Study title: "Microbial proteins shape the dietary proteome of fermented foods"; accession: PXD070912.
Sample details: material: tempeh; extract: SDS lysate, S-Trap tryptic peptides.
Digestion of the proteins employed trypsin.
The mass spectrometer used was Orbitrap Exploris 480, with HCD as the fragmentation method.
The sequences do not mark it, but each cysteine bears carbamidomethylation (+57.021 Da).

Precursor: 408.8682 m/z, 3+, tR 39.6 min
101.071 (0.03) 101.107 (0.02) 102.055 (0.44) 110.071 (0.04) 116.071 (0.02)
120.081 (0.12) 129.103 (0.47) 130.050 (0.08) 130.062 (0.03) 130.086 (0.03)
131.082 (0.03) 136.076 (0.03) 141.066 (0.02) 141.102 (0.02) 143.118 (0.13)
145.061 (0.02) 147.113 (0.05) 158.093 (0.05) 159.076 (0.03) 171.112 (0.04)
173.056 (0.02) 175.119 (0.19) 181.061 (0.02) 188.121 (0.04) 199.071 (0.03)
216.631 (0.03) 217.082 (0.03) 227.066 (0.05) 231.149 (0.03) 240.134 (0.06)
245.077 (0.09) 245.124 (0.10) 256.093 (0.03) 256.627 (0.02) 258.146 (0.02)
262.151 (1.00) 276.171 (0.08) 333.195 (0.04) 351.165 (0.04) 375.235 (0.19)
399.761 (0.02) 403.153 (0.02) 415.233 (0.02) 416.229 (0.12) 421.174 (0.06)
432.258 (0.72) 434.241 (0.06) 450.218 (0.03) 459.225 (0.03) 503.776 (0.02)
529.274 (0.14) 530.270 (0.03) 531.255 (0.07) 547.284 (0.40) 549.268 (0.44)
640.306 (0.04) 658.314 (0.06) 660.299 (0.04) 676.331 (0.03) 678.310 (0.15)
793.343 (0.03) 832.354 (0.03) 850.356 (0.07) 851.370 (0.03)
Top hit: KFGTDEDGLSR, 0.99
Modified residues: none | Theoretical neutral mass: 1223.5782 Da | Bond coverage: 9 of 10 | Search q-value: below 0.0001 | Observed mass: 1223.583 Da | Order not shown by the fragments: K1-F2
Matched peaks:
* 175.119 = y1
* 262.151 = y2
* 375.235 = y3
* 188.121 = y3++
* 432.258 = y4
* 216.631 = y4++
* 547.284 = y5
* 676.331 = y6
* 276.171 = b2
* 333.195 = b3
* 434.241 = b4
* 549.268 = b5
* 678.310 = b6
* 793.343 = b7
* 850.356 = b8
* 158.093 = y1-NH3
* 245.124 = y2-NH3
* 415.233 = y4-NH3
* 529.274 = y5-H2O
* 658.314 = y6-H2O
* 416.229 = b4-H2O
* 531.255 = b5-H2O
* 660.299 = b6-H2O
* 832.354 = b8-H2O
* 101.107 = a1
* 131.082 = internal-GT-CO
* 141.066 = internal-GT-H2O
* 143.118 = internal-GL-CO
* 145.061 = internal-DG-CO
* 159.076 = internal-GT
* 171.112 = internal-GL
* 173.056 = internal-DG
* 199.071 = internal-TD-H2O
* 217.082 = internal-TD
* 227.066 = internal-DE-H2O
* 240.134 = internal-GLS-H2O
* 245.077 = internal-DE
* 258.146 = internal-GLS
* 421.174 = internal-FGTD
* 102.055 = immonium E
* 120.081 = immonium F